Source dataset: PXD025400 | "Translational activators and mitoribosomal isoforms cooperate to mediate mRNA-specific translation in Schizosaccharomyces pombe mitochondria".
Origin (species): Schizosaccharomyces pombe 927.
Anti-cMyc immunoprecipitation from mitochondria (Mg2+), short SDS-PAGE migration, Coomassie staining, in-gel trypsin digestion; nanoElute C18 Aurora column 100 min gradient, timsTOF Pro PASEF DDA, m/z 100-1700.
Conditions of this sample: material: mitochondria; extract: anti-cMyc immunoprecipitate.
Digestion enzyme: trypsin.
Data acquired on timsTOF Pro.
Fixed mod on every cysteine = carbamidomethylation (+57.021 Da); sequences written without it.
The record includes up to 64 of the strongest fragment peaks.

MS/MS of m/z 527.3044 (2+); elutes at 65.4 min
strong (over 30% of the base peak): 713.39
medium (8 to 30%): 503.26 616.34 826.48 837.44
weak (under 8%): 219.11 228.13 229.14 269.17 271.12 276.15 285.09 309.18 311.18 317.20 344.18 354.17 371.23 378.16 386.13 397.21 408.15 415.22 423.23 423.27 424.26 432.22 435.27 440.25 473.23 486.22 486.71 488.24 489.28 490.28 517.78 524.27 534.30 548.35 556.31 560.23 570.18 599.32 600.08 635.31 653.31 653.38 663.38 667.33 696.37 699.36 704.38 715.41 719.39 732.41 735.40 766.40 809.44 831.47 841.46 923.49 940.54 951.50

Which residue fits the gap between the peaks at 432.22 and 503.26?
The step is 71.04; alanine (A) has residue mass 71.04 and matches it.

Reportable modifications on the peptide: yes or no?
No modification to report.

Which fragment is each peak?
317.20 y3 +AAR
432.22 y4 +D
503.26 y5 +A
616.34 y6 +L
713.39 y7 +P
826.48 y8 +I
228.13 b2 +LN
599.32 y6-NH3
696.37 y7-NH3
809.44 y8-NH3
923.49 y9-NH3
397.21 PLAD internal

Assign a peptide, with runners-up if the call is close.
{"LNIPLADAAR": "99%"}

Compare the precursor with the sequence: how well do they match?
The m/z calculates to 527.3062, so the error is -3.4 ppm.

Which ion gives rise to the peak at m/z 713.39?
The m/z 713.39 peak is y7, meaning the last 7 residues (PLADAAR), charge 1+.